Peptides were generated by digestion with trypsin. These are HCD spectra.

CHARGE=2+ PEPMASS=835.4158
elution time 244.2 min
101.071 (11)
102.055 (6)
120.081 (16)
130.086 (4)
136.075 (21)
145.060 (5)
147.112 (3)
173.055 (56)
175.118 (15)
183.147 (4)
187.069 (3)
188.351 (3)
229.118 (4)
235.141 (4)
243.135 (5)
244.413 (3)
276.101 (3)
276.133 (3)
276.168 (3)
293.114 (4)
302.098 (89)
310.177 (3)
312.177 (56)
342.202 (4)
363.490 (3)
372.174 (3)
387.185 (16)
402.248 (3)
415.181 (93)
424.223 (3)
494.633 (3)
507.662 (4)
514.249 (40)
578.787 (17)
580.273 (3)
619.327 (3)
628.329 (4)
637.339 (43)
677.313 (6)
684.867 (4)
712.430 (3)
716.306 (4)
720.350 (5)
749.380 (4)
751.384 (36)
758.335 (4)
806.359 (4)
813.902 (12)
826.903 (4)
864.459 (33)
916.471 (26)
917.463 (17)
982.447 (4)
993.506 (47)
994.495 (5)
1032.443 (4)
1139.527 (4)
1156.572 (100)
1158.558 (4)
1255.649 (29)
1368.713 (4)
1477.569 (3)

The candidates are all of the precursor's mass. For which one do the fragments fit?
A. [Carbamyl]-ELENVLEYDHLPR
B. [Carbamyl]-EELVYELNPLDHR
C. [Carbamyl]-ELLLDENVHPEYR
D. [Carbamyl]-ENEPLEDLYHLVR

B
Matched b and y ions stand at 7 for A, 19 for B, 3 for C and 3 for D.

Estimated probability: 99%
Interpreted peaks: 175.12 [y(1)], 312.18 [y(2)], 637.34 [y(5)], 751.38 [y(6)], 864.46 [y(7)], 993.51 [y(8)], 1156.57 [y(9)], 578.79 [y(9)++], 1255.65 [y(10)], 628.33 [y(10)++], 1368.71 [y(11)], 684.87 [y(11)++], 749.38 [y(12)++], 173.06 [b(1)], 302.10 [b(2)], 415.18 [b(3)], 514.25 [b(4)], 677.31 [b(5)], 806.36 [b(6)], 619.33 [y(5)-H2O], 424.22 [y(7)-NH3++], 145.06 [a(1)], 387.19 [a(3)], 826.90 [parent-NH3++], 229.12 [int. LD], 243.14 [int. EL], 293.11 [int. YE], 342.20 [int. ELV], 102.06 [imm. E], 136.08 [imm. Y]